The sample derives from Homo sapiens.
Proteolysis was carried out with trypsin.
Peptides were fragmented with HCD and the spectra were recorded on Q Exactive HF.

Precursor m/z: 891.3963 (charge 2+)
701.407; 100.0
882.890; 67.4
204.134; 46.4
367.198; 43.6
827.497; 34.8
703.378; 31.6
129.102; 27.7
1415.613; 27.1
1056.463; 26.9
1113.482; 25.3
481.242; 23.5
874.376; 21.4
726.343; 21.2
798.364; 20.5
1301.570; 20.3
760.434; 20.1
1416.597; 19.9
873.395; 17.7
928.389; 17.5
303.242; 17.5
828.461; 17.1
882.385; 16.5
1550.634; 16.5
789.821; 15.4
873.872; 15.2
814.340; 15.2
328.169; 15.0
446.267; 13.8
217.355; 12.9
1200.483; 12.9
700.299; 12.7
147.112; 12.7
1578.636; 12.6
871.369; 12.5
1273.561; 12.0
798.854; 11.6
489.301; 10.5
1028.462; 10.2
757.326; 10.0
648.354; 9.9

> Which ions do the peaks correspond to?
147.112 = y1; 204.134 = y2; 367.198 = y3; 481.242 = y4; 726.343 = y7; 328.169 = b3; 700.299 = b9; 757.326 = b10; 814.340 = b11; 871.369 = b12; 928.389 = b13; 1056.463 = b14; 1113.482 = b15; 1200.483 = b16; 1301.570 = b17; 1415.613 = b18; 1578.636 = b19; 789.821 = b19^2; 129.102 = y1-18; 1273.561 = a17; 882.385 = precursor-18^2; 882.890 = precursor-17^2

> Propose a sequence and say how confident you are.
GNRGSGGGGGGGGQGSTNYGK (99%)